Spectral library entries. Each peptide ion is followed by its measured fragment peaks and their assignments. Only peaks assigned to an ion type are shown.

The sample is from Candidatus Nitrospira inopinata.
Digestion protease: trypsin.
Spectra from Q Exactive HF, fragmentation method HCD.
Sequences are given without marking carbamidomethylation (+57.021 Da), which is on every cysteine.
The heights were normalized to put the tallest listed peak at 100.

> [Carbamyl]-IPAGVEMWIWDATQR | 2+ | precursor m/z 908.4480
129.103,38.0 (a1)
157.098,22.0 (b1)
159.092,29.9 (imm. W)
175.119,59.4 (y1)
226.119,70.8 (PAG internal)
228.135,19.3 (AGV internal)
254.151,16.3 (b2)
283.140,58.1 (ATQ-H2O internal)
297.193,64.2 (a3)
301.152,19.6 (ATQ internal)
303.178,15.0 (y2)
325.188,85.9 (b3)
357.177,18.0 (AGVE internal)
454.231,52.6 (PAGVE internal)
475.263,66.7 (y4)
585.273,27.7 (PAGVEM internal)
590.290,39.1 (y5)
776.369,100.0 (y6)
830.402,32.7 (y14^2)
889.454,82.0 (y7)
1075.531,74.4 (y8)
1206.576,68.1 (y9)
1335.616,95.6 (y10)
1491.706,48.3 (y12)
1562.738,16.2 (y13)
Assignment confidence: probable, 90%

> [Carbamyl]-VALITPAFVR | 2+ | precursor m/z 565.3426
86.097,51.7 (imm. L/I)
115.087,30.9 (a1)
120.081,4.7 (imm. F)
143.082,51.1 (b1)
157.134,4.4 (AL-CO internal)
169.097,2.4 (PA internal)
175.119,17.7 (y1)
185.129,3.7 (AL internal)
199.181,6.8 (LI-CO internal)
214.119,100.0 (b2)
215.139,5.6 (IT internal)
227.176,4.0 (LI internal)
270.146,2.1 (TPA internal)
295.177,4.6 (y5^2)
299.208,12.9 (a3)
316.166,4.6 (PAF internal)
327.203,35.7 (b3)
328.224,2.3 (LIT internal)
345.701,2.5 (y6^2)
393.239,2.3 (y7-H2O^2)
440.289,2.1 (b4)
572.322,4.7 (y5-NH3)
589.347,35.3 (y5)
673.368,2.4 (y6-NH3)
690.394,61.2 (y6)
785.465,3.5 (y7-H2O)
803.479,55.6 (y7)
916.560,11.4 (y8)
987.601,14.6 (y9)
Assignment confidence: probable, 90%

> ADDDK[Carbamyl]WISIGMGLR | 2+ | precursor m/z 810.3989
158.093,3.1 (y1-NH3)
159.077,4.3 (a2)
159.092,10.4 (imm. W)
175.119,22.7 (y1)
187.072,8.6 (b2)
201.124,3.2 (IS internal)
302.098,7.3 (b3)
345.226,8.9 (y3)
346.089,3.6 (DDD internal)
402.163,4.8 (DDK[Carbamyl] internal)
417.126,11.6 (b4)
476.266,5.5 (y4)
516.263,3.2 (y5-NH3)
533.288,43.0 (y5)
571.201,10.3 (b5-NH3)
588.229,3.9 (b5)
646.373,17.6 (y6)
733.404,100.0 (y7)
757.280,8.3 (b6-NH3)
846.488,75.3 (y8)
1032.568,71.8 (y9)
1186.642,4.7 (y10-NH3)
1203.666,3.6 (y10)
Assignment confidence: probable, 90%